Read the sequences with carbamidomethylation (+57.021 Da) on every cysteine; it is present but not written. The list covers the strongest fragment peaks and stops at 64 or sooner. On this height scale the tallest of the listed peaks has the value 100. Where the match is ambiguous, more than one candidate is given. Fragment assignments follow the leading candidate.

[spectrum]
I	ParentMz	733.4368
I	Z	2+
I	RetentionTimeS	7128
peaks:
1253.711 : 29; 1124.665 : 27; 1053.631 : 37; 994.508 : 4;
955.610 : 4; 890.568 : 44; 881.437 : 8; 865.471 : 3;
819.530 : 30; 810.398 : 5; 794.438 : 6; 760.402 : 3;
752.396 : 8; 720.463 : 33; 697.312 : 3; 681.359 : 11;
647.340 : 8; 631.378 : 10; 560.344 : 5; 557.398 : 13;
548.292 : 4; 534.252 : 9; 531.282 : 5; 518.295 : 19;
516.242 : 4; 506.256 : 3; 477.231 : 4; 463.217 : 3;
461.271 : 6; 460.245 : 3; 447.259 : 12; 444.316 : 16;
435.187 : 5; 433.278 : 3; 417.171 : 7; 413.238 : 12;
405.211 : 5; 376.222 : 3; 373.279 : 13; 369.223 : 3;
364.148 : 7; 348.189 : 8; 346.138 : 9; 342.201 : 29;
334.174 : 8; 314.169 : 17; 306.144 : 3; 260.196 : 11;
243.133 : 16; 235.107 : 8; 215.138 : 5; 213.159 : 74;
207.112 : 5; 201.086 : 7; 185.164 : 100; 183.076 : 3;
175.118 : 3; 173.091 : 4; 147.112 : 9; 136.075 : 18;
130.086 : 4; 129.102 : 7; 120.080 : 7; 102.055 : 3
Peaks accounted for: 185.164 is a2; 213.159 is b2; 890.568 is y8; 1053.631 is y9; 720.463 is y6; 819.530 is y7; 342.201 is b3; 1253.711 is y11; 1124.665 is y10; 136.075 is imm Y; 314.169 is internal LEA; 243.133 is internal LE; 444.316 is y4; 557.398 is y5; 373.279 is y3; 447.259 is internal AVYL; 413.238 is b4; 260.196 is y2; 346.138 is internal EAY-H2O; 147.112 is y1; 647.340 is b6; 334.174 is internal YAV; 348.189 is internal YLA; 235.107 is internal AY; 129.102 is y1-H2O; 364.148 is internal EAY; 201.086 is internal EA; 461.271 is internal YLAI; 215.138 is internal LE-CO; 405.211 is internal AYAV; 207.112 is internal AY-CO; 435.187 is internal EAYA; 173.091 is internal EA-CO; 130.086 is y1-NH3; 477.231 is internal LEAY; 102.055 is imm E; 376.222 is internal VYL; 306.144 is internal AYA; 183.076 is internal EA-H2O
Ranking:
1. VLEAYAVYLAILK [very high, 99%]
Mods: none | Calculated monoisotopic mass: 1464.8592 Da | Precursor error: -0.1 ppm | Cleavages seen: 11 of 12 | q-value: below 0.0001

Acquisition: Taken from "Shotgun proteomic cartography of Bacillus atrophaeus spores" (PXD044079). Biological source: Bacillus atrophaeus ATCC 9372. Spore proteins briefly migrated on SDS-PAGE, excised as a single band, trypsin digested, and analysed by LC-MS/MS on a Q Exactive HF. Sample conditions: strain: ATCC 9372; material: spores; extract: SDS-PAGE single band, trypsin digest. The enzyme used for digestion was trypsin. These spectra were measured on Q Exactive HF.